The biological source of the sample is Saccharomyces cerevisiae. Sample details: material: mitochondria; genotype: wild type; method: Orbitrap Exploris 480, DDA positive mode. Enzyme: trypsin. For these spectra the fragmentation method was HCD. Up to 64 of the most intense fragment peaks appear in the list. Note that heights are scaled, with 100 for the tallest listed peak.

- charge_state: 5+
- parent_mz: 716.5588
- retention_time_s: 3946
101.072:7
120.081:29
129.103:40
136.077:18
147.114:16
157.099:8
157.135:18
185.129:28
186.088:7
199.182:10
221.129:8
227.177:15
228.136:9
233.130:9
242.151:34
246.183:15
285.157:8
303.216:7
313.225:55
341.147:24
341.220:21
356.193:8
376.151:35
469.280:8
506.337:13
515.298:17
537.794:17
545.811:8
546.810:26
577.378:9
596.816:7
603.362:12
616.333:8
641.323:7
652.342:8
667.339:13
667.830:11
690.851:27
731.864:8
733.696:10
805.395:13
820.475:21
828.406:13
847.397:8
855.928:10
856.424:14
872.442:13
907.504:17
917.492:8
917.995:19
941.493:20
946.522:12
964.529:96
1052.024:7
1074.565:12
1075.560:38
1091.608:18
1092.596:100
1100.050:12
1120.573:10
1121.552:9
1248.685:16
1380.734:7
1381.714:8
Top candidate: NAERPLM(ox)LPENVPYDITFENVTFGYHPDRK (confident)
Modified residues: oxidation on M7
Chemical formula: C161H240N42O49S
Mass error: +7.7 ppm
Intensity explained: 33%
Cleavages seen: 14 of 29
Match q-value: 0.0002
Species: Saccharomyces cerevisiae
Stretches of unproven order: N1-A2, E3-M7, P9-N11, P13-I16, N20-V21, T22-F23, G24-H26, P27-D28
Peak assignments: 120.081 imm F, 129.103 y1-H2O, 136.077 imm Y, 147.114 y1, 186.088 b2, 303.216 y2, 341.147 int PEN, 376.151 int PYD, 515.298 y4, 641.323 b11++, 667.339 y11++, 690.851 b12++, 731.864 y12++, 733.696 y18+++, 805.395 y13++, 828.406 b7, 847.397 y14-NH3++, 855.928 y14++, 856.424 y14++ isotope, 872.442 y7, 941.493 b8, 1100.050 y18++, 1120.573 y9